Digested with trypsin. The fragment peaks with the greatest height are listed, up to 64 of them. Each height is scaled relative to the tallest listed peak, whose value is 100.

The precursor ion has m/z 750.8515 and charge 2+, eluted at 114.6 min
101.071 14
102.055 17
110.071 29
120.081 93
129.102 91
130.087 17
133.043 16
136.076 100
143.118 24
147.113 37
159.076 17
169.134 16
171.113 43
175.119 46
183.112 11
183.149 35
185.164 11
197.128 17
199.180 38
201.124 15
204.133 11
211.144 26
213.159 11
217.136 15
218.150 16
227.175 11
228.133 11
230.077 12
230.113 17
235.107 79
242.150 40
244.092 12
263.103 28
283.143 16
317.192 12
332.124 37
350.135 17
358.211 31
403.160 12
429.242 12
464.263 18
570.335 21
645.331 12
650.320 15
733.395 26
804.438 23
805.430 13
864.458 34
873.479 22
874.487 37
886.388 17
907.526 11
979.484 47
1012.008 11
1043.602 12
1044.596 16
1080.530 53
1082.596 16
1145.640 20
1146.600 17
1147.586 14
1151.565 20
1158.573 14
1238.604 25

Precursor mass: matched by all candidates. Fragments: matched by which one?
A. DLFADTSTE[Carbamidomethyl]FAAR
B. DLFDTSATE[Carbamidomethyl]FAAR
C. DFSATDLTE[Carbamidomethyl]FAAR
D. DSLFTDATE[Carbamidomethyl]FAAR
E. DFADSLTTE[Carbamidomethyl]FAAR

Final answer: C, DFSATDLTE[Carbamidomethyl]FAAR.

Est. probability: 90%
Annotated peaks:
* 120.08 = immonium F
* 175.12 = y(1)
* 235.11 = a(2)
* 263.10 = b(2)
* 317.19 = y(3)
* 332.12 = b(3)-H2O
* 350.14 = b(3)
* 403.16 = b(4)-H2O
* 464.26 = y(4)
* 650.32 = y(5)
* 864.46 = y(7)
* 979.48 = y(8)
* 1080.53 = y(9)
* 1151.57 = y(10)
* 1238.60 = y(11)